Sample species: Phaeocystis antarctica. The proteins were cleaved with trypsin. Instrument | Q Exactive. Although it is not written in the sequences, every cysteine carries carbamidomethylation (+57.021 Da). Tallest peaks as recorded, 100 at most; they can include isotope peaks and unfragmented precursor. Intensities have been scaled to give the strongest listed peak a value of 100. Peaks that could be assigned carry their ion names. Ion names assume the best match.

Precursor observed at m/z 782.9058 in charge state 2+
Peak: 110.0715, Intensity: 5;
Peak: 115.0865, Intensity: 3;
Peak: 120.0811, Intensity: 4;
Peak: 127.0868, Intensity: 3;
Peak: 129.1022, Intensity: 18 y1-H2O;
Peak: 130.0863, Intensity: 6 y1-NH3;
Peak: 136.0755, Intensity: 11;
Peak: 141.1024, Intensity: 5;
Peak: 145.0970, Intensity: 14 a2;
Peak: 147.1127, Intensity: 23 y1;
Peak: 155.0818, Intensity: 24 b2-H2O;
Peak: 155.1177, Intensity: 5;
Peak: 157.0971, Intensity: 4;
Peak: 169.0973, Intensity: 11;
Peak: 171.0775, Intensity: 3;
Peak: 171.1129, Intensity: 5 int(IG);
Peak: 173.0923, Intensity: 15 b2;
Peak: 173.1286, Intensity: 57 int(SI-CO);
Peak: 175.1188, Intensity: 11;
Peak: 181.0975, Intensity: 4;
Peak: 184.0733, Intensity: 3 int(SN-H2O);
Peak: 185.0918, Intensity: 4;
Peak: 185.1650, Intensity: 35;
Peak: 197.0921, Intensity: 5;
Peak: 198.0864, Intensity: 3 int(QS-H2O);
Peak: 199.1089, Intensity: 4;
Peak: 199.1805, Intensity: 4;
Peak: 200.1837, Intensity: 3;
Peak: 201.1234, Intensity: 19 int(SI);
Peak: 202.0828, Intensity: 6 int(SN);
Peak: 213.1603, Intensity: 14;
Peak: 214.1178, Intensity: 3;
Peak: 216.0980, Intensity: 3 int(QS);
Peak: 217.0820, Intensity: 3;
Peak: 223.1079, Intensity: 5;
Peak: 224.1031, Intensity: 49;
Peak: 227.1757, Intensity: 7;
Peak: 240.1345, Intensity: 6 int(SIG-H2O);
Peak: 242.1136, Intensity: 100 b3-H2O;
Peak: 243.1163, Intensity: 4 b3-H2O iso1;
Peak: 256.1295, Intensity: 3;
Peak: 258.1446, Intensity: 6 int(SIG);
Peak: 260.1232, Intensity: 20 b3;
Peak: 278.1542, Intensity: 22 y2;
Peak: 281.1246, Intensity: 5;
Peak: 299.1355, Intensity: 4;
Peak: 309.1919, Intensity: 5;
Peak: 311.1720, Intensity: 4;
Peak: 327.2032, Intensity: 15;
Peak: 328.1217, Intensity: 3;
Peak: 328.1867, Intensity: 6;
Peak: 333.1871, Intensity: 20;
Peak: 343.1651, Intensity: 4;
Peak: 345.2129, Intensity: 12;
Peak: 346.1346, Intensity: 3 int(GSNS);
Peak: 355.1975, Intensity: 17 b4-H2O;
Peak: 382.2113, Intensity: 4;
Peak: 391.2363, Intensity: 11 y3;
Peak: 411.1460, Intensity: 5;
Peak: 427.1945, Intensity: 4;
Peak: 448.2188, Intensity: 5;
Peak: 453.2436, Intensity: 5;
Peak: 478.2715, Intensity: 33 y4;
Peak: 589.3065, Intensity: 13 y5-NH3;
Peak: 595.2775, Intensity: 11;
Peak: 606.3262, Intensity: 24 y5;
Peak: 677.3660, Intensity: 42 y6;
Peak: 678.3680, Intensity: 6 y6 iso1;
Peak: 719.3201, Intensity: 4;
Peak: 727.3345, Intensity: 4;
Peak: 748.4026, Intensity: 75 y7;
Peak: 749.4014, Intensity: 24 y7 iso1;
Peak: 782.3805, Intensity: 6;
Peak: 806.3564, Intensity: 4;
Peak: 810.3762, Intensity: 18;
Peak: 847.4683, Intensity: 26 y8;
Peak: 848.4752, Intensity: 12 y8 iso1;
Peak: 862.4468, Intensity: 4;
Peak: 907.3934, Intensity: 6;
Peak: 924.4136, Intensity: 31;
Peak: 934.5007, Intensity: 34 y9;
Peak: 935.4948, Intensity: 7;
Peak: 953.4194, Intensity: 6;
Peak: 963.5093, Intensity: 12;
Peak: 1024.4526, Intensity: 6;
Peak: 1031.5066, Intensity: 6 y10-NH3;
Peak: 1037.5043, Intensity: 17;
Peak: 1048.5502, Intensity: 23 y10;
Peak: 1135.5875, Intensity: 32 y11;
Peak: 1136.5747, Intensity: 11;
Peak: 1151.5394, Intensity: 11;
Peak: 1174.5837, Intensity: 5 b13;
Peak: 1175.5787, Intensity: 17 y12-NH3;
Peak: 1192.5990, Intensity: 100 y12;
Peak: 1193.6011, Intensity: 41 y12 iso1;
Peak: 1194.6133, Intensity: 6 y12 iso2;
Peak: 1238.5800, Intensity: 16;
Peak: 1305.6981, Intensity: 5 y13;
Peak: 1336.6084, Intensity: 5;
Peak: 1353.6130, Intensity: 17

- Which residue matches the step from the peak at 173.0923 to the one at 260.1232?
  The gap amounts to 87.0309; the matching residue is serine (S) at residue mass 87.0320.

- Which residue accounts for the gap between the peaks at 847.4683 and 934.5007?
  For a gap of 87.0324, the match is serine (S), with residue mass 87.0320.

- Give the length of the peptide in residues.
  The peptide has 16 residues.

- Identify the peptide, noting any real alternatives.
  ATSIGSNSVAAQSLMK
Confidence: 0.99

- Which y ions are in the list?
  y1, y2, y3, y4, y5, y6, y7, y8, y9, y10, y11, y12 and y13.

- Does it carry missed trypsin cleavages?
  Missed cleavages: none.

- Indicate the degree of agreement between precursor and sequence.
  Error in ppm: +2.8 (calculated m/z 782.9036).

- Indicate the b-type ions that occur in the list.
  b2, b3 and b13.